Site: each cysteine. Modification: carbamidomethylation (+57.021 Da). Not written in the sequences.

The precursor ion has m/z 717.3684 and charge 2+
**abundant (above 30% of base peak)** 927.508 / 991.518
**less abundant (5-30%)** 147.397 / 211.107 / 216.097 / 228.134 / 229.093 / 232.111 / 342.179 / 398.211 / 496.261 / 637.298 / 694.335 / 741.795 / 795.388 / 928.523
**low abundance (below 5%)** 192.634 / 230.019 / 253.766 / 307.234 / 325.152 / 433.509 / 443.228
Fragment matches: b2-17 211.107, internal NT 216.097, b2 228.134, internal NN 229.093, b3-17 325.152, b3 342.179, b4 443.228, y9^2+ 496.261, y6 694.335, y7 795.388, y9 991.518
Rank 1: INNTPVTDAM[Oxidation]TLK
Confidence: fairly high
Theoretical neutral mass: 1432.7232 Da; Precursor mass error: -0.7 ppm; Explained intensity: 62%; Backbone bonds with an ion: 5 of 12; Neutral mass: 1432.722 Da

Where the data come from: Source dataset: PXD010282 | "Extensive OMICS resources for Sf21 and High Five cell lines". Species in the dataset: Spodoptera frugiperda and Trichoplusia ni. The sample: strain: High Five; material: cells; extract: tryptic peptides, high pH reversed-phase prefractionated; method: MaxQuant Andromeda peak list, HCD FTMS. The digestion used trypsin. Fragments with a clear isotope pattern were recalculated as singly charged ions.